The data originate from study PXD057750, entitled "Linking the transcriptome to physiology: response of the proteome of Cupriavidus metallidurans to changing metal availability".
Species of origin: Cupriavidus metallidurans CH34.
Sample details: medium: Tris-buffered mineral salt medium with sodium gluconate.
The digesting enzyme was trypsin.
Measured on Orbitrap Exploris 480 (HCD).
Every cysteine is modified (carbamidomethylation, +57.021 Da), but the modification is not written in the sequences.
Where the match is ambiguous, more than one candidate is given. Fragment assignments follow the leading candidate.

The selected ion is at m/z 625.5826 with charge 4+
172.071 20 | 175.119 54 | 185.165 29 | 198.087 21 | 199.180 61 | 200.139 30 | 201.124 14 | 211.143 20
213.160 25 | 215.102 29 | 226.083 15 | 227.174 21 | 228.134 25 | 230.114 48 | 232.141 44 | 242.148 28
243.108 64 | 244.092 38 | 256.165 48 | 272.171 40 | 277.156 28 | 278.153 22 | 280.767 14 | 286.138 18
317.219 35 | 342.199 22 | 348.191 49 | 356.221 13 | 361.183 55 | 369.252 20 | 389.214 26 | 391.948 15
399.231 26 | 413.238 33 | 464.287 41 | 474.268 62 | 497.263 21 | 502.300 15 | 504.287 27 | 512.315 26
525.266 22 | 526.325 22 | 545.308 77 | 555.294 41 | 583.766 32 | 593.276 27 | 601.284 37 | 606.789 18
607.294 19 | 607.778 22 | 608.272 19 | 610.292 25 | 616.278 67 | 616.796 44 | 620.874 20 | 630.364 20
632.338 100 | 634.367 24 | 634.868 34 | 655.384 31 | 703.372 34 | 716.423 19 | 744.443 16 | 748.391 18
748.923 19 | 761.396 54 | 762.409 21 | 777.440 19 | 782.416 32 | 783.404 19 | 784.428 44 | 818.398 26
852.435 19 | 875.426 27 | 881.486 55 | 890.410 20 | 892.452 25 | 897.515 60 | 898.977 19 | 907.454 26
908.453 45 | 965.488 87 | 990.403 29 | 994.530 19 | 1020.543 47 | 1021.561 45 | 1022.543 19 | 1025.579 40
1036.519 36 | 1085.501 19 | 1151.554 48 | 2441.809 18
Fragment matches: 175.12 y(1), 232.14 y(2), 361.18 y(3), 474.27 y(4), 545.31 y(5), 632.34 y(6), 703.37 y(7), 818.40 y(8), 875.43 y(9), 399.23 b(3), 512.32 b(4), 348.19 b(9)^3, 634.87 b(11)^2, 748.92 b(13)^2, 777.44 b(14)^2, 898.98 b(17)^2, 607.29 y(13)-H2O^2, 607.78 y(13)-NH3^2, 230.11 int ASA, 244.09 int DGA, 286.14 int IDG, 356.22 int IEI, 413.24 int IEIG
Assignment: RIEIGKEN[+0.9840]TIIIDGAGDASAIEGR (probable)
Modified residues: deamidation on N8
Precursor error: +1.5 ppm
Intensity explained: 29%
Protein: Chaperonin GroEL (groEL, Q1LQS4)
Measured neutral mass: 2498.301 Da
Residues whose order the peaks leave open: R1-E3, G5-T9, I12-D13